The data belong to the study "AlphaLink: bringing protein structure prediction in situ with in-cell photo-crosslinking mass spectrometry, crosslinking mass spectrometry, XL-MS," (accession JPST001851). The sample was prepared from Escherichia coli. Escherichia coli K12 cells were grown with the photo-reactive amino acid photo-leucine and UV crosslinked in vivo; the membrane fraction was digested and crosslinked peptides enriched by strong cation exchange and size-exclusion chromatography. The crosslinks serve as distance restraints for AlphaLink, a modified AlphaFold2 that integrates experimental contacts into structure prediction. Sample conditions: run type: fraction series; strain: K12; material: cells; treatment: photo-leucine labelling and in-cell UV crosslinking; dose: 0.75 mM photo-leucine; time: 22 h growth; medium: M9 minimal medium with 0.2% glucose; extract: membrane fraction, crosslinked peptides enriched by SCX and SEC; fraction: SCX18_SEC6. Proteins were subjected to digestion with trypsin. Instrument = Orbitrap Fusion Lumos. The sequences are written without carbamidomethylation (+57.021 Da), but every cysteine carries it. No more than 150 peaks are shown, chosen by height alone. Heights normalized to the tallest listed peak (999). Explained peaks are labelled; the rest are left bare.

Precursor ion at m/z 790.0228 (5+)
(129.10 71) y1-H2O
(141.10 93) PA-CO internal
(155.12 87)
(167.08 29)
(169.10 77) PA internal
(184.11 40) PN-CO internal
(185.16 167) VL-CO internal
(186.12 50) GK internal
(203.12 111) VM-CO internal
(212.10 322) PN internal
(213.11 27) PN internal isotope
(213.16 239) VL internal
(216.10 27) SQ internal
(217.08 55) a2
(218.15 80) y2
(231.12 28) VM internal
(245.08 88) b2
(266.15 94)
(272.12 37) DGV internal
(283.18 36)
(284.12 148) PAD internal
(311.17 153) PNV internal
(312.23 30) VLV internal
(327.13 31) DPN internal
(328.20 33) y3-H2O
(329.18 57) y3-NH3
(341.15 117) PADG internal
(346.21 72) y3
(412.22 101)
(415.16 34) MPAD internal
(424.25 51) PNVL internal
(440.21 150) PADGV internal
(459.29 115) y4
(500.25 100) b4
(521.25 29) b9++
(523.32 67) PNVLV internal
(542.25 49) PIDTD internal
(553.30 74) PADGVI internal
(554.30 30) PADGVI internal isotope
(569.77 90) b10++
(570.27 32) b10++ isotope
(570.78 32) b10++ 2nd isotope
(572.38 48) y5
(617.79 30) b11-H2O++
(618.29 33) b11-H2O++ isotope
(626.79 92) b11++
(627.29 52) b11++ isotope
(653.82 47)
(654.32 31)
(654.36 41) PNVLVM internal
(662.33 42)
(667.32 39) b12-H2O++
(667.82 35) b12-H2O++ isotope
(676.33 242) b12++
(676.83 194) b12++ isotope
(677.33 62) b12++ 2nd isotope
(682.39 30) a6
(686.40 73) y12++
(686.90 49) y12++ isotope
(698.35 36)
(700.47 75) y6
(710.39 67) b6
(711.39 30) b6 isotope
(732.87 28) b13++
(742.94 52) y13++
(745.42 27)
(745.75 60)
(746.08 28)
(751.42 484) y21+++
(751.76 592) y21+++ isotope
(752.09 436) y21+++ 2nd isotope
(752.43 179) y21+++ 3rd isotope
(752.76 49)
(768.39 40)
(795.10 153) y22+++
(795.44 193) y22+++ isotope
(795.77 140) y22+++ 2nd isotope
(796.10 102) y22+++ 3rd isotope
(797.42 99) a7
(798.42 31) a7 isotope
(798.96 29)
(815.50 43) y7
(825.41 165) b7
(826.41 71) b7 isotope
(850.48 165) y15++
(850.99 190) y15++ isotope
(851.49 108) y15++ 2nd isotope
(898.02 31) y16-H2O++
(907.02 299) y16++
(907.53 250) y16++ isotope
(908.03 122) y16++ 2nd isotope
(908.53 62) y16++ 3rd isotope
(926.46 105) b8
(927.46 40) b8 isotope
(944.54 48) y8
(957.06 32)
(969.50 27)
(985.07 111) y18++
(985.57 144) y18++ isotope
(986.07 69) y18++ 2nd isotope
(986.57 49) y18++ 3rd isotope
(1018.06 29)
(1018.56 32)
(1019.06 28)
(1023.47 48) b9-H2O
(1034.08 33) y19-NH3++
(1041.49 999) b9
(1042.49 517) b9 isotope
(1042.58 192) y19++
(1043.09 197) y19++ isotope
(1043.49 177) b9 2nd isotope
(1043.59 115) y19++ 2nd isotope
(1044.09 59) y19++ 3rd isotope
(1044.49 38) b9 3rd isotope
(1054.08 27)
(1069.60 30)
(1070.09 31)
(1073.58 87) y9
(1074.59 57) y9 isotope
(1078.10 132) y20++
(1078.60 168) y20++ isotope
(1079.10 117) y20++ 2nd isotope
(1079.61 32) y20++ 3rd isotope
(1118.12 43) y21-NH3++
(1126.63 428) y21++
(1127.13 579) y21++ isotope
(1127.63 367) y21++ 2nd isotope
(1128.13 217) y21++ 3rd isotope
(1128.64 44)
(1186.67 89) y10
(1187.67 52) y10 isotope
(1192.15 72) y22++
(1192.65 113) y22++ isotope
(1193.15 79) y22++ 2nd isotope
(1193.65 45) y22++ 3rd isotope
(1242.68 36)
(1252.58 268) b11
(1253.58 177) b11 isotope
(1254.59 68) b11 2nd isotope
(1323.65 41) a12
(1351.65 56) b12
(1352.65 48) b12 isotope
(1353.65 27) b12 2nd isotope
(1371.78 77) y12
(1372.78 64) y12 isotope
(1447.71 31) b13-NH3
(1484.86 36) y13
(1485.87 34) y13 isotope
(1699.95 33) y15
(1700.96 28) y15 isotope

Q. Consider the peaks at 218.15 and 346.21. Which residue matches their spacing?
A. Delta = 128.06; match: glutamine (Q) (residue mass 128.06).

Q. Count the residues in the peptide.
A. The peptide is 36 residues long.

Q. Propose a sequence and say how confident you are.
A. DEVRPIDTDPNVLVMPADGVISQLGKIEEDKILQAK
Posterior probability: 0.99

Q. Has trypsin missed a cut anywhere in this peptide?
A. The count is 2, after K26 and K31.

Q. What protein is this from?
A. Phosphatidylserine decarboxylase proenzyme (psd, P0A8K3), residues 73 to 108.